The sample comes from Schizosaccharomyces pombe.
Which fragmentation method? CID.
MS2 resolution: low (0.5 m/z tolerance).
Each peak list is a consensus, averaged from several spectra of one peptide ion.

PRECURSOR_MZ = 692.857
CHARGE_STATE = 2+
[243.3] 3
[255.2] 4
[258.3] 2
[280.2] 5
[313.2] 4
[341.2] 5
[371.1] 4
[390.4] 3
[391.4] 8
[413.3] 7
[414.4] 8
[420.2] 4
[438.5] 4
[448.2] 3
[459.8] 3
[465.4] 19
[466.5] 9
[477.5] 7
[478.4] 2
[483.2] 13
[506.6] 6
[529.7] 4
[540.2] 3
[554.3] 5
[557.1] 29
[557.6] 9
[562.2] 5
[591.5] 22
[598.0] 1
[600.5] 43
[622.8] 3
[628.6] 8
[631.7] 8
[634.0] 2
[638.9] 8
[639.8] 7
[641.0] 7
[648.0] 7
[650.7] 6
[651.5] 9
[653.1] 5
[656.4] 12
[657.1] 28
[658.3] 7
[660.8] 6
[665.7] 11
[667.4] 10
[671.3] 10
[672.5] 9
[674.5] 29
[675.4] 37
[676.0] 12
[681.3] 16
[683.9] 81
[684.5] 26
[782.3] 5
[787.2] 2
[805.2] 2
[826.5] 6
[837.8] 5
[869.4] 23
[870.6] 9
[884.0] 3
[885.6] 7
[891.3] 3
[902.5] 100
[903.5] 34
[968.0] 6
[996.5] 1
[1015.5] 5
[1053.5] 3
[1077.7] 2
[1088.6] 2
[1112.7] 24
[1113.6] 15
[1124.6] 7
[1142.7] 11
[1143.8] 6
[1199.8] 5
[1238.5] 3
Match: ANSPIPSQLSENK
Conf.: confident
Other contenders: nothing close
Modifications: none; Formula: C58H97N17O22; Calculated mass: 1383.6994 Da; Protein: ADP-ribosylation factor guanine nucleotide-exchange factor sec71 (sec71, Q9UT02); Residues: 330-342; Protein's organism: Schizosaccharomyces pombe
Ions assigned:
b3-H2O	255.2
y3	390.4
b5-H2O	465.4
b5	483.2
y10^2+	557.1
b6-H2O	562.2
y11-H2O^2+	591.5
y11^2+	600.5
b7	667.4
precursor-H2O^2+	683.9
y8	902.5
y8 isotope	903.5
y9	1015.5
y10	1112.7
y10 isotope	1113.6
b11	1124.6
y11	1199.8
b12	1238.5